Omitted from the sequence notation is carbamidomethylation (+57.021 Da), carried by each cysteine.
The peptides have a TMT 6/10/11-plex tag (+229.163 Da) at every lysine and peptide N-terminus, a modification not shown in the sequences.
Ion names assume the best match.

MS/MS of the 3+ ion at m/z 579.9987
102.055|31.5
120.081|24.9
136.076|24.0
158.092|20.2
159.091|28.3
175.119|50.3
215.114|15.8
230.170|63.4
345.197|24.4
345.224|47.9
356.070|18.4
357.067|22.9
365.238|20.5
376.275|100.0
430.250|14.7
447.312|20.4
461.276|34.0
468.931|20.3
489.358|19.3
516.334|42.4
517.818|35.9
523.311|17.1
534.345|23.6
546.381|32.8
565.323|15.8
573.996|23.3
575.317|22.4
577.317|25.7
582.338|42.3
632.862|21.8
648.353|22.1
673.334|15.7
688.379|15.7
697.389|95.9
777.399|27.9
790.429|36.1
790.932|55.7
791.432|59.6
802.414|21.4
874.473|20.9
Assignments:
m/z 376.275: y1 +K
m/z 489.358: y2 +L
m/z 546.381: y3 +G
m/z 345.197: b1 +D
m/z 573.996: prec-H2O^3
m/z 102.055: E immonium
m/z 136.076: Y immonium
m/z 230.170: intact tag
Proposed peptide: DLSNEQLYGLK (0.90)
Modified residues: only the fixed ones
Formula: C72[13C]8H130N16[15N]2O24
Intensity explained: 25%
Cleavages seen: 4 of 10
Measured neutral mass: 1736.974 Da

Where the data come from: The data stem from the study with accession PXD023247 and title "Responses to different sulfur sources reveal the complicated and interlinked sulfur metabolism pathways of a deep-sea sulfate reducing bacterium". The analysed material came from Oceanidesulfovibrio marinus. Conditions of this sample: run type: fraction series; strain: CS1; material: cells. The protease here was trypsin. Fragmentation by HCD; spectra measured on Q Exactive Plus.